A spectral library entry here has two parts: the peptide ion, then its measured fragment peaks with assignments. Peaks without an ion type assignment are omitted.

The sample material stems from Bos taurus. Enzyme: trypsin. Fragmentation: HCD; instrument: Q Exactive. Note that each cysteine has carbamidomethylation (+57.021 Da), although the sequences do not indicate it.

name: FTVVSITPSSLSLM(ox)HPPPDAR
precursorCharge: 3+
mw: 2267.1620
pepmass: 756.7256
Mz: [175.1175,221.1278,231.1132,246.1563,249.1226,330.1819,348.1917,401.2380,447.2570,555.2865,616.3148,652.3411,728.8835,760.8787,779.4048,789.4045,811.4022,867.9365,911.4667,960.9893,1052.0312,1136.5695]
i: [16,17,34,62,22,69,20,12,12,14,10,100,24,69,17,31,55,13,53,29,21,19]
annotation: ["y1","a2","b2-H2O","y2","b2","b3-H2O","b3","int(VSIT)","b4","y5","y11-H2O^2+","y6","y14-CH4SO^2+","y14^2+","y15-CH4SO^2+","y7","y15^2+","y16^2+","y17^2+","y18^2+","y20-H2O^2+","y10"]
Probability correct: 0.99